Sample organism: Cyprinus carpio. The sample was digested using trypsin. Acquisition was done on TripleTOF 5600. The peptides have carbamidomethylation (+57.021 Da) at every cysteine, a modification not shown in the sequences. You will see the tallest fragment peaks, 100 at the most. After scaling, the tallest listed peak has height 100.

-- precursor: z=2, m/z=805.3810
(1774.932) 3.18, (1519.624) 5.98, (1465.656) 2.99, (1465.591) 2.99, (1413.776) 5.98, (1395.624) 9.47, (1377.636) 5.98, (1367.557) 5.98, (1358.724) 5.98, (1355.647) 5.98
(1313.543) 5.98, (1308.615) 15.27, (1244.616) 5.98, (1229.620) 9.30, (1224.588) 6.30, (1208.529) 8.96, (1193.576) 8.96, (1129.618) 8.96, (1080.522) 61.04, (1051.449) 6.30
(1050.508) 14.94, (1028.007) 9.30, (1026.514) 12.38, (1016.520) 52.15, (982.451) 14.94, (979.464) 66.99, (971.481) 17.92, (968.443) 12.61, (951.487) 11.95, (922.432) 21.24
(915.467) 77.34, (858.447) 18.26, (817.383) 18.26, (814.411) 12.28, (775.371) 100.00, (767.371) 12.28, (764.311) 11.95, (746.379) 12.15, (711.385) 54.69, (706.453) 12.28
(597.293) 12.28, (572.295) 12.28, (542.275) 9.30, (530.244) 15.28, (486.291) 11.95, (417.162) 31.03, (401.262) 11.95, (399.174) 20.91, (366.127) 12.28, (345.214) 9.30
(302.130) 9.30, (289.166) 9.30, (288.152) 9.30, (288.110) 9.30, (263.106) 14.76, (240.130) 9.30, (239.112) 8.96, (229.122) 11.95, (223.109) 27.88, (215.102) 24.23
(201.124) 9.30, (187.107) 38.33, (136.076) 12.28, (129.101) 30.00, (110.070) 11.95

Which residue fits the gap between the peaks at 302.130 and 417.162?
Observed difference: 115.032. Matching residue: aspartate (D). Residue mass: 115.027.

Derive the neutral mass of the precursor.
Using (m/z − 1.00728) × 2, the mass is 1608.747 Da.

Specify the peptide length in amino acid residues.
A total of 15 residues.

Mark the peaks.
y3 = 289.17 | y7 = 775.37 | y8 = 922.43 | y9 = 979.46 | y10 = 1080.52 | y11 = 1193.58 | y11++ = 597.29 | y12 = 1308.62 | b2 = 215.10 | b3 = 302.13 | b4 = 417.16 | b5 = 530.24 | b11 = 1208.53 | y8-CH4SO = 858.45 | y9-CH4SO = 915.47 | y12-CH4SO = 1244.62 | y13-H2O = 1377.64 | b8-H2O = 817.38 | a2 = 187.11

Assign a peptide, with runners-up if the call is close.
- DVSDLTGFPEM(ox)LGGR	very strong, 99%

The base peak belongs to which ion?
Peak m/z 775.371 -> y7: the last 7 residues (PEMLGGR), charge 1+.

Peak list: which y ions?
y3, y7, y8, y9, y10, y11 and y12.

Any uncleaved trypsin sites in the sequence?
The peptide contains none.

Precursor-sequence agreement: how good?
We calculate m/z 805.3800, so the error is +1.3 ppm.